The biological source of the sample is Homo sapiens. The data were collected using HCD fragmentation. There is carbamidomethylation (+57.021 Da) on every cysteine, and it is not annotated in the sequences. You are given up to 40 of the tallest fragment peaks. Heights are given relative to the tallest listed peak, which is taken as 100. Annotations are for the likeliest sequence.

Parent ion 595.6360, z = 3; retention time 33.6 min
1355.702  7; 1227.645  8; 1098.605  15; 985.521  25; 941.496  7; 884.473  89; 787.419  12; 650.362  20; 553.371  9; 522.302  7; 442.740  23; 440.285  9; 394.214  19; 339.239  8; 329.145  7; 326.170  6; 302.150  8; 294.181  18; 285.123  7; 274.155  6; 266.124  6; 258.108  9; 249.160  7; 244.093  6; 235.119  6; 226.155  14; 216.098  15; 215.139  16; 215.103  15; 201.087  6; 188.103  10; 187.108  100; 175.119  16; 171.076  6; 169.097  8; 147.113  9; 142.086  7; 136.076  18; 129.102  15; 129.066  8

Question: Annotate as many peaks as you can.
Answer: int(GA) at 129.07, y1 at 175.12, a2 at 187.11, int(NT-28) at 188.10, int(AE) at 201.09, b2 at 215.10, int(LT) at 215.14, int(NT) at 216.10, int(PH) at 235.12, int(GAE) at 258.11, int(HQ) at 266.12, b3 at 329.15, y6^2 at 394.21, y7^2 at 442.74, y4 at 522.30, y5 at 650.36, y6 at 787.42, y7 at 884.47, y8 at 985.52, y9 at 1098.61, y10 at 1227.65, y12 at 1355.70

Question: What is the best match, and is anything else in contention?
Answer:
  DVNTGAELTPHQTFVR: 99%